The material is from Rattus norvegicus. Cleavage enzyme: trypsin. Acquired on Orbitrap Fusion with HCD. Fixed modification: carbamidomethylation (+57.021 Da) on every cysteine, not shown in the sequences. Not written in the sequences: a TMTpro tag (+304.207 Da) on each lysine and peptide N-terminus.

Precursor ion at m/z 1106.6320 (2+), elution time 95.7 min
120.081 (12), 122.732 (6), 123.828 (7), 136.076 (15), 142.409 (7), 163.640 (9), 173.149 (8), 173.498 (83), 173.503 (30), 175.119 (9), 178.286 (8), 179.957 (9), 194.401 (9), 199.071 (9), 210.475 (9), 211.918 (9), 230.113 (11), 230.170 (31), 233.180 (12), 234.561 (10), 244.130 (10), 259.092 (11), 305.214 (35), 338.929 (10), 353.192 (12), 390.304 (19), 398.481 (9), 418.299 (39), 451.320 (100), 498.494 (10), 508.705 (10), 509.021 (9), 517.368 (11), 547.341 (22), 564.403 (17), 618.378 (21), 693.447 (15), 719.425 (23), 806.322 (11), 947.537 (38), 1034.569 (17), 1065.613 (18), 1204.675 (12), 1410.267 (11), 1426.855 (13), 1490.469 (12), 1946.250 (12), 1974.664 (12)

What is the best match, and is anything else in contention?
1. IEATLDSLGISDELK | 99%

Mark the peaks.
305.214  cleaved tag
390.304  a1
418.299  b1
451.320  y1
547.341  b2
564.403  y2
618.378  b3
693.447  y3
719.425  b4
947.537  b6
1034.569  b7
1065.613  y7
1204.675  b9

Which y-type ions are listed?
y1, y2, y3 and y7.

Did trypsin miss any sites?
None.